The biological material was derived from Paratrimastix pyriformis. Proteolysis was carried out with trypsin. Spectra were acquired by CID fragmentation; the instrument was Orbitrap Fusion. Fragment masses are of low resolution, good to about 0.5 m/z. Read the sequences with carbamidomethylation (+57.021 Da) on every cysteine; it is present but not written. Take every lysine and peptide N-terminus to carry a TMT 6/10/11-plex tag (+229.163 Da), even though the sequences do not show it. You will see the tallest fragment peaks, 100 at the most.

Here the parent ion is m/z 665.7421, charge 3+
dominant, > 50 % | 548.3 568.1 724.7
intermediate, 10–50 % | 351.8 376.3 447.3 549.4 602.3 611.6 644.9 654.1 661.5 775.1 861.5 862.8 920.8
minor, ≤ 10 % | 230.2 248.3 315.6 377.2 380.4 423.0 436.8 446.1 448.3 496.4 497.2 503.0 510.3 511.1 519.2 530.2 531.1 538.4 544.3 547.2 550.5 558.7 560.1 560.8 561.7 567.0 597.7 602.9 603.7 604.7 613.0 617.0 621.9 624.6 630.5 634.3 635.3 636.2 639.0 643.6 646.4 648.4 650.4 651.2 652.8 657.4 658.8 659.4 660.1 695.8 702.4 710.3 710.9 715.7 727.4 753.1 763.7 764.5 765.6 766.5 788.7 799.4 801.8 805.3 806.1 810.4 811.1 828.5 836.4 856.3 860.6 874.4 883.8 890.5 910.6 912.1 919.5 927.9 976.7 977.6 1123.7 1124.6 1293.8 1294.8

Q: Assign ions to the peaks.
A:
y1+ +K: 376.3
y2+ +A: 447.3
y3+ +T: 548.3
y4+ +I: 661.5
y6+ +SL: 861.5
y7+ +D: 976.7
y8+ +F: 1123.7
y10+ +GL: 1293.8
b2+ +KD: 702.4
b2++: 351.8
b4++ +GL: 436.8
b5++ +F: 510.3
b6++ +D: 568.1
b7++ +S: 611.6
b9++ +LI: 724.7
b10++ +T: 775.1
b7-H2O++: 602.3
y1+ isotope: 377.2
y2+ isotope: 448.3
y3+ isotope: 549.4
y7+ isotope: 977.6
y10+ isotope: 1294.8

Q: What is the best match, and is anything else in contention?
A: KDGLFDSLITAK
Confidence: 99%

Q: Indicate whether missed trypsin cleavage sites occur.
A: 1 found, after K1.

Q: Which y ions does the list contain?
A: y1, y2, y3, y4, y6, y7, y8 and y10.

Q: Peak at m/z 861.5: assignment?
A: That peak, m/z 861.5, is y6+: the last 6 residues (SLITAK), charge 1+.